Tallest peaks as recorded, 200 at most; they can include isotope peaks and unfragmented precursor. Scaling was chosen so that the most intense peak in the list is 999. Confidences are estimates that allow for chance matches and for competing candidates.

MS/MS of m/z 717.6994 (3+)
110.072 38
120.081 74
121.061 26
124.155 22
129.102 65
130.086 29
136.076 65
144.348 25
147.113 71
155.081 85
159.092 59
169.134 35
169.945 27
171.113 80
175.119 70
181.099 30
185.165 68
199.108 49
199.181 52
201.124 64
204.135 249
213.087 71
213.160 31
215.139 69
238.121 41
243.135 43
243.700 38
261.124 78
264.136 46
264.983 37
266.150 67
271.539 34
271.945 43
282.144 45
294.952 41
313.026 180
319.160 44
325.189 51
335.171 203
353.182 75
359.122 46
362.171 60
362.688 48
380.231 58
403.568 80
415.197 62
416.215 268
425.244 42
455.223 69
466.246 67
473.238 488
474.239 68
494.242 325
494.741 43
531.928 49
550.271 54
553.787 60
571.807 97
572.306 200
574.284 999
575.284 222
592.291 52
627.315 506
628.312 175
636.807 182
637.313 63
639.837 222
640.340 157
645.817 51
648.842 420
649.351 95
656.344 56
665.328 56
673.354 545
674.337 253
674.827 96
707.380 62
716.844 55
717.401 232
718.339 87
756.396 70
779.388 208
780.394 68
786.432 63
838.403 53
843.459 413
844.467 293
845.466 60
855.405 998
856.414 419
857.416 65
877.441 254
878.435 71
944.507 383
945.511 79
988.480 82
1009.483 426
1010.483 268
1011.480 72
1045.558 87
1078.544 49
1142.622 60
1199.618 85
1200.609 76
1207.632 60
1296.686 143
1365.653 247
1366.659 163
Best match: YPTPPAPMPGPTTGLVTGPDGK, 99%
Mods: none
Protein's organism: Homo sapiens
Precursor neutral mass: 2150.076 Da
Stretches of unproven order: Y1-P2, P4-A6, P7-M8
Matched peaks: 129.102 y1-H2O; 130.086 y1-NH3; 136.076 Imm-Y; 147.113 y1; 155.081 int(PG); 171.113 int(GL); 181.099 int(PT-H2O); 185.165 int(LV-CO); 199.108 int(PT); 201.124 int(VT); 204.135 y2; 213.087 int(PD); 213.160 int(LV); 261.124 b2; 266.150 int(PPA); 319.160 y3; 353.182 int(PGPT); 362.171 b3; 416.215 y4; 455.223 y5-H2O; 473.238 y5; 474.239 y5 iso1; 494.242 int(PPAPM); 571.807 y12++; 574.284 y6; 575.284 y6 iso1; 627.315 b6; 639.837 y14-H2O++; 640.340 y14-H2O++ iso1; 648.842 y14++; 673.354 y7; 786.432 y8; 843.459 y9; 844.467 y9 iso1; 845.466 y9 iso2; 855.405 b8; 856.414 b8 iso1; 857.416 b8 iso2; 944.507 y10; 945.511 y10 iso1; 1009.483 b10; 1010.483 b10 iso1; 1011.480 b10 iso2; 1045.558 y11; 1199.618 y13; 1296.686 y14; 1365.653 b14; 1366.659 b14 iso1

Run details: Derived from Homo sapiens. Ions fragmented via HCD.